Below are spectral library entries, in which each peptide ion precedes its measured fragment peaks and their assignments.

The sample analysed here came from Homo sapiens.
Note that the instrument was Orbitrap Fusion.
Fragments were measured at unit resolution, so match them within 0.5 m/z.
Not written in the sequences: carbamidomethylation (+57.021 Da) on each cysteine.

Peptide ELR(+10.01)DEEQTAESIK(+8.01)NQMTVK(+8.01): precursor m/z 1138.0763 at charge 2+
175.08 [125]
185.15 [142]
243.11 [111] b2
282.14 [641]
355.25 [88] y3
486.26 [81] y4
728.43 [211] y6
820.43 [121]
821.46 [177]
822.41 [115]
860.19 [246]
861.18 [137]
864.40 [108] y7
870.07 [344]
871.01 [98]
871.95 [89]
873.14 [98]
890.55 [81]
895.35 [85]
900.56 [84]
901.49 [157]
908.83 [268]
910.22 [120] b7
966.54 [102]
986.47 [87]
994.49 [107] b8-NH3
995.54 [99]
1003.35 [81]
1011.60 [145] b8 or b17++
1012.59 [83]
1052.03 [109]
1064.54 [82] y9
1070.22 [202]
1073.34 [92]
1074.19 [119]
1082.24 [116] b9
1083.45 [110]
1096.47 [86]
1106.62 [97]
1107.61 [87]
1112.55 [78]
1115.60 [105]
1119.59 [162]
1120.64 [301]
1125.66 [135]
1129.18 [999] precursor-H2O++
1130.02 [248]
1148.33 [78]
1154.50 [90]
1164.44 [235]
1165.42 [145]
1181.53 [80]
1193.52 [81] y10 or b10-H2O
1211.46 [172] b10
1212.48 [109] b10 isotope
1298.47 [94] b11
1330.65 [85]
1383.57 [135]
1384.52 [80]
1393.51 [99] b12-H2O
1411.52 [142] b12
1412.51 [123] b12 isotope
1454.66 [108]
1547.63 [95] b13
Conf.: 99%

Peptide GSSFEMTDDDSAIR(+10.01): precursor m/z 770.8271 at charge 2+
136.09 [96]
137.10 [130]
155.06 [89]
169.05 [105]
185.13 [272] y1
196.07 [98]
207.08 [249]
214.10 [237] b3-H2O
217.10 [115]
226.09 [67]
235.13 [133]
240.08 [133]
249.08 [95]
267.09 [133]
277.11 [174]
278.07 [69]
295.12 [78]
298.12 [118] y2
315.12 [97]
316.04 [92]
333.16 [112]
334.11 [70]
343.13 [101]
346.12 [75]
351.19 [77]
361.11 [101] b4-H2O
364.10 [89]
371.11 [134]
372.17 [68]
456.27 [342] y4
457.20 [69] y4 isotope
472.19 [80]
490.21 [81] b5-H2O
568.27 [63]
571.29 [264] y5
572.23 [73] y5 isotope
589.31 [160]
657.08 [172]
658.00 [116]
686.33 [252] y6
687.31 [89] y6 isotope
791.38 [168]
801.38 [399] y7
802.35 [136] y7 isotope
804.72 [123]
805.57 [179]
890.42 [157]
901.40 [71]
902.39 [821] y8
903.36 [389] y8 isotope
1015.37 [119]
1018.47 [107]
1021.46 [93]
1033.40 [999] y9
1034.42 [431] y9 isotope
1119.53 [248]
1144.42 [192] y10-H2O or a11
1145.41 [100]
1162.44 [582] y10
1163.41 [344] y10 isotope
1184.48 [69]
1309.40 [85] y11
1310.53 [84] y11 isotope
1313.64 [73]
Conf.: 99%

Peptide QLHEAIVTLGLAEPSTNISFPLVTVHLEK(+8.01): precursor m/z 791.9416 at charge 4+
171.06 [140]
183.10 [119]
185.05 [176]
187.12 [118]
200.14 [144]
201.15 [199]
242.13 [140] b2
268.13 [150]
379.16 [116] b3
382.13 [120]
397.15 [171] y3
400.16 [295]
401.18 [115]
437.89 [319]
438.92 [127]
446.85 [144] b8++
485.35 [213]
494.38 [125]
496.19 [114]
511.30 [113]
513.35 [319]
514.35 [137]
516.25 [116] y4-H2O
522.52 [272] y9++
523.40 [160]
531.95 [294] b10++
533.06 [129]
534.31 [364] y4
562.22 [156] b5-NH3
579.32 [258] b5
580.31 [179]
624.32 [119]
633.41 [154] y5
647.37 [124]
675.35 [204] b6-NH3
692.38 [295] b6
693.37 [234]
729.30 [114]
734.42 [261] y6
735.41 [151] y6 isotope
747.36 [114]
774.44 [112] b7-NH3
833.48 [209] y7
857.48 [139]
874.40 [293] b8-H2O
875.42 [261]
892.48 [287] b8
893.45 [210] b8 isotope
895.68 [445] y16++
896.64 [159]
987.47 [142]
1043.60 [999] y9
1044.60 [679] y9 isotope
1045.57 [341]
1046.63 [151]
1062.54 [563] b10
1063.53 [421] b10 isotope
1064.54 [215]
1190.61 [239] y10
1191.63 [202] y10 isotope
1277.66 [662] y11
1278.68 [466] y11 isotope
1279.66 [250]
1390.71 [118] y12
Conf.: 99%

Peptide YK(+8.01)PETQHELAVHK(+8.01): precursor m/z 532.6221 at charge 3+
136.12 [146] imm Y
137.11 [999] y1-H2O
147.05 [33]
155.09 [71] y1
156.09 [40]
159.03 [27]
185.09 [33]
199.12 [58]
227.07 [62]
249.09 [32]
255.14 [46]
268.63 [37]
274.12 [78] y2-H2O
283.15 [47] b2-NH3
292.19 [113] y2
298.16 [28]
300.11 [56] b2
328.15 [46]
341.20 [28]
391.25 [28] y3
399.21 [32]
412.20 [26]
421.30 [47] y7++
453.87 [55]
456.22 [31]
462.27 [39] y4
467.88 [26]
469.18 [26]
505.06 [39]
510.93 [60]
522.43 [38]
526.54 [53]
536.05 [113] y9++
550.27 [28]
557.47 [28]
571.93 [44]
574.17 [29]
575.34 [58] y5
576.30 [26] y5 isotope
581.06 [60]
582.11 [26]
591.35 [44]
593.25 [26]
600.45 [33] y10++
640.11 [76]
641.08 [32]
648.91 [241] y11++
649.81 [87]
659.29 [27]
680.32 [33]
704.36 [51] y6
705.36 [35]
722.31 [26]
760.29 [25]
835.48 [46]
841.47 [71] y7
842.42 [30] y7 isotope
906.41 [80]
907.40 [52]
908.46 [34]
1005.49 [104]
1006.48 [68]
1070.50 [42] y9
1071.48 [28] y9 isotope
Conf.: 99%